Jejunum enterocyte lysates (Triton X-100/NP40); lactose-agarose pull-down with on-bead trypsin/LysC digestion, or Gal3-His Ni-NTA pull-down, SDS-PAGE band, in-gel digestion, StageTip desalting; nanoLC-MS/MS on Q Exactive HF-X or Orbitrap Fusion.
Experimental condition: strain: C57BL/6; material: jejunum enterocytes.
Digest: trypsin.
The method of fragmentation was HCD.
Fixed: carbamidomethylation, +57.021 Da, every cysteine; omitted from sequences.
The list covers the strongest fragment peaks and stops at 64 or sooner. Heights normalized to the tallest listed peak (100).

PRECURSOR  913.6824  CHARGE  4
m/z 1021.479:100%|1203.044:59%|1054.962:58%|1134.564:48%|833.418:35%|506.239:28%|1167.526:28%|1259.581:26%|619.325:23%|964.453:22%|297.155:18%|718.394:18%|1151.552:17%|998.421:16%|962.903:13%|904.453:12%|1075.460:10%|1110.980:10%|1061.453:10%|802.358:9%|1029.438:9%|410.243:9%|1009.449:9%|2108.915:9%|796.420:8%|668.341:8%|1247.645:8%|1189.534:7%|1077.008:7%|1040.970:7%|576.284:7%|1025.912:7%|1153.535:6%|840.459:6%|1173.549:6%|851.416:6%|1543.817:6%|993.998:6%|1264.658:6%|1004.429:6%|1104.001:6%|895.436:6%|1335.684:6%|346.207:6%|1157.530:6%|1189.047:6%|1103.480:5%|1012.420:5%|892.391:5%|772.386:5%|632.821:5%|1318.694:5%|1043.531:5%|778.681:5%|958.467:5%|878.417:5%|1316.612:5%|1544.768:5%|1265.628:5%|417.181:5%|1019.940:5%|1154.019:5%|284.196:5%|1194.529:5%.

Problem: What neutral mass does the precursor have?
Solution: 3650.700 Da, where the mass equals 4 times (m/z − 1.00728).

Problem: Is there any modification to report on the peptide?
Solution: No, none to report.

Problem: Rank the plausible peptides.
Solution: AIVDCGFEHPSEVQHECIPQAILGMDVLCQAK
Match probability: 99%
Alternative assignments: none

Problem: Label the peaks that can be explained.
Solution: 346.207 y(3), 506.239 y(4), 619.325 y(5), 718.394 y(6), 833.418 y(7), 964.453 y(8), 1021.479 y(9), 1134.564 y(10), 1247.645 y(11), 1318.694 y(12), 1543.817 y(14), 284.196 b(3), 892.391 b(8), 1029.438 b(9), 998.421 b(17)++, 2108.915 b(18), 1054.962 b(18)++, 1103.480 b(19)++, 1167.526 b(20)++, 778.681 b(20)+++, 1203.044 b(21)++, 802.358 b(21)+++, 1259.581 b(22)++, 1194.529 b(21)-NH3++, 297.155 internal PQA, 410.243 internal IPQA, 417.181 internal LGMD

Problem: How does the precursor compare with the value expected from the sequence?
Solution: A theoretical m/z of 913.6820 puts the error at +0.4 ppm.

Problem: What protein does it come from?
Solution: ATP-dependent RNA helicase DDX39A (Ddx39a, Q8VDW0), residues 58 to 89 (other genes whose proteins hold it: 1).

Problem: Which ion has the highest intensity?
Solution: The signal at m/z 1021.479 is annotated y(9): the last 9 residues (GMDVLCQAK), charge 1+.

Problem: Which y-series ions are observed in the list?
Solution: y3, y4, y5, y6, y7, y8, y9, y10, y11, y12 and y14.